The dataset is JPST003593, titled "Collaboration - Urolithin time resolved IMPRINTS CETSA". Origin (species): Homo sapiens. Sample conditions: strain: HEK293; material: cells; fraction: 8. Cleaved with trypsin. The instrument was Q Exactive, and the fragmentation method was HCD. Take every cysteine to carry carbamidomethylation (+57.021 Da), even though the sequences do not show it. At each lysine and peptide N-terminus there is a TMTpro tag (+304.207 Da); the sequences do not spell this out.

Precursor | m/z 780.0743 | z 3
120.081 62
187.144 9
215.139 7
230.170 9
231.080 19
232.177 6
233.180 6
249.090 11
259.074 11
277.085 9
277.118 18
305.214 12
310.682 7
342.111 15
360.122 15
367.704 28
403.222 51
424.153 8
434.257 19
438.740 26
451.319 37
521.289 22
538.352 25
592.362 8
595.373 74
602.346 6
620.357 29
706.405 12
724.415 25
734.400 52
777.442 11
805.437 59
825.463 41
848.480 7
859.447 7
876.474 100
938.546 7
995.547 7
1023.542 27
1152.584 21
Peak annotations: 451.319 is y(1) +K, 538.352 is y(2) +S, 595.373 is y(3) +G, 724.415 is y(4) +E, 825.463 is y(5) +T, 938.546 is y(6) +L, 434.257 is b(1) +E, 521.289 is b(2) +S, 620.357 is b(3) +V, 734.400 is b(4) +N, 805.437 is b(5) +A, 876.474 is b(6) +A, 1023.542 is b(7) +F, 1152.584 is b(8) +E, 706.405 is y(4)-H2O, 602.346 is b(3)-H2O, 859.447 is b(6)-NH3, 592.362 is a(3), 777.442 is a(5), 848.480 is a(6), 995.547 is a(7), 187.144 is TL-CO internal, 215.139 is TL internal, 231.080 is M[Oxidation]T-H2O internal, 249.090 is M[Oxidation]T internal, 259.074 is EM[Oxidation]-H2O internal, 277.085 is EM[Oxidation] internal, 277.118 is FE internal, 424.153 is FEM[Oxidation] internal, 120.081 is immonium F, 305.214 is whole tag
Proposed peptide: ESVNAAFEM[Oxidation]TLTEGSK (prob. 0.99)
Modifications: oxidation on M9 | Elemental formula: C88[13C]14H166N20[15N]4O35S | Precursor mass error: -0.4 ppm | Bond coverage: 14 of 15 | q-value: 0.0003